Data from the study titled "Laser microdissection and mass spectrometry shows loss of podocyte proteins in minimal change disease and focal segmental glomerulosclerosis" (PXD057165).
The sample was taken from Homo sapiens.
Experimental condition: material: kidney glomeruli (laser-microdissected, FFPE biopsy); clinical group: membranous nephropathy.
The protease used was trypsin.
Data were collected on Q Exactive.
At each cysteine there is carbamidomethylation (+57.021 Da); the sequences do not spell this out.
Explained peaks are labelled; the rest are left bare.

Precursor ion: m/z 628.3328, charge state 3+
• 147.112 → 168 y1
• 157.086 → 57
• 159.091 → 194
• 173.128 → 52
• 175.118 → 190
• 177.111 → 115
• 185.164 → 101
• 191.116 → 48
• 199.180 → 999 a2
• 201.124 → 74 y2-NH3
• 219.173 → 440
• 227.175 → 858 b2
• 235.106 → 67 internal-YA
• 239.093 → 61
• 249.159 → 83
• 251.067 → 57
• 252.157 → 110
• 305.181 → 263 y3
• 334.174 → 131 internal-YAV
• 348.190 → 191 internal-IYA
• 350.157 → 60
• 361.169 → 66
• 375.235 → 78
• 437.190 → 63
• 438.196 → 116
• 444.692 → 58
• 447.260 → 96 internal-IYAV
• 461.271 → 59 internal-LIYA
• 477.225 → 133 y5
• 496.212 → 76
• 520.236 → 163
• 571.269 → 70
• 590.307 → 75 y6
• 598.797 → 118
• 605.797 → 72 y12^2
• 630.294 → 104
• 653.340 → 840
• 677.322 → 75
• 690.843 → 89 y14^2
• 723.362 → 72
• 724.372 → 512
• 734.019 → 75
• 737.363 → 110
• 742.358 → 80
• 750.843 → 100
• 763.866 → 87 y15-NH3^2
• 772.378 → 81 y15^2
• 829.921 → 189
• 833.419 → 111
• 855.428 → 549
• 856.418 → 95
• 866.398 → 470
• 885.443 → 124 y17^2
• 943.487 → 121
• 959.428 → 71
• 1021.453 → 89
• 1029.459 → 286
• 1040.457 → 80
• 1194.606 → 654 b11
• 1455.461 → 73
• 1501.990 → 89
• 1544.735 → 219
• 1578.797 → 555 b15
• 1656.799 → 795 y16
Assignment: LLIYAVLPTGDVIGDSAK with a calcium ion in place of two protons (+37.947 Da); the site is not settled, 90%
Source protein: Alpha-2-macroglobulin (A2M, P01023); Measured neutral mass: 1881.977 Da